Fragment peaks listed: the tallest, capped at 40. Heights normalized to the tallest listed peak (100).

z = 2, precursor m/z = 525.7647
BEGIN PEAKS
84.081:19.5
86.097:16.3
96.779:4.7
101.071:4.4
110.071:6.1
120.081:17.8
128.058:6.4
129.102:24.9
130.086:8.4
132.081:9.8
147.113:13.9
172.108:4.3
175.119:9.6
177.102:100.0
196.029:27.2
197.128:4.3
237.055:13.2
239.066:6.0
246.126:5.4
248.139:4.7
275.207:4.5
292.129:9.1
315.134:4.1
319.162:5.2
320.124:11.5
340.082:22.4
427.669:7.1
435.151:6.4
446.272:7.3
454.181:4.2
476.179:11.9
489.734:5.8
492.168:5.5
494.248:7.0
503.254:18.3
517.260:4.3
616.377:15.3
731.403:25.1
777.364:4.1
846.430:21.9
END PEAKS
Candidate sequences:
1) (cam)-FDDGLGNKK (prob. 85%)
Calculated mass: 1049.5142 Da | Precursor mass error: +0.6 ppm | Explained intensity: 61% | Bonds covered: 7 of 8 | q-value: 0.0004 | Measured neutral mass: 1049.515 Da
Peaks accounted for: imm(K-NH3) 84.08; imm(L/I) 86.10; imm(F) 120.08; y(1)-H2O 129.10; y(1)-NH3 130.09; y(1) 147.11; a(1) 177.10; y(2) 275.21; a(2) 292.13; b(2) 320.12; b(3) 435.15; y(4) 446.27; b(4) 492.17; y(6) 616.38; y(7) 731.40; y(8) 846.43

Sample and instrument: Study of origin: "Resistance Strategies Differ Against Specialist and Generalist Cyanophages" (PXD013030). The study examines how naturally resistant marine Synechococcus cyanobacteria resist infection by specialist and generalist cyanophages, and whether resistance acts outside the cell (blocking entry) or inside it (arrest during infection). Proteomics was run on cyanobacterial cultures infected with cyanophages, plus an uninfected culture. Sample conditions: organism: Synechococcus; treatment: cyanophage infection. Digestion enzyme: trypsin. Spectra were recorded on Q Exactive using HCD fragmentation.